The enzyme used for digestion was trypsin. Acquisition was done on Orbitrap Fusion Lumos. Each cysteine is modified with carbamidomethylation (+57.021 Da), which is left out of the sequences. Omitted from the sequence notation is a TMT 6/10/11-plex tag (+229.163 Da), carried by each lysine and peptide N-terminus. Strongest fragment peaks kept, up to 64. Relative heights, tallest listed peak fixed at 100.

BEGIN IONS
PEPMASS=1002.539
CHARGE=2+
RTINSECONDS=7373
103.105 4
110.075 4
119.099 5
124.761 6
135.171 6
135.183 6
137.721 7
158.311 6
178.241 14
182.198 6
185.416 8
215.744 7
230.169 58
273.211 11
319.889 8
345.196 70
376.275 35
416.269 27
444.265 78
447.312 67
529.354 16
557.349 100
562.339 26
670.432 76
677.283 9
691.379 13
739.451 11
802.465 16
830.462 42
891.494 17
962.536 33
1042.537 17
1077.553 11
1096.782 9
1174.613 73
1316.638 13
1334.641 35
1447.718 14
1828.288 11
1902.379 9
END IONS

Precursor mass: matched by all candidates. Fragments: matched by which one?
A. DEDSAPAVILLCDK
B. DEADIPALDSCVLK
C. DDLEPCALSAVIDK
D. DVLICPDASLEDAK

Candidate D: DVLICPDASLEDAK. A count of matched b and y ions gives 2 for A, 2 for B, 2 for C and 16 for D.

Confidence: very strong, 99%
Assigned peaks:
mz,ion
230.169,tag ion
345.196,b_1
376.275,y_1
416.269,a_2
444.265,b_2
447.312,y_2
529.354,a_3
557.349,b_3
562.339,y_3
670.432,b_4
691.379,y_4
802.465,a_5
830.462,b_5
891.494,y_6
962.536,y_7
1042.537,b_7
1077.553,y_8
1174.613,y_9
1316.638,y_10-H2O
1334.641,y_10
1447.718,y_11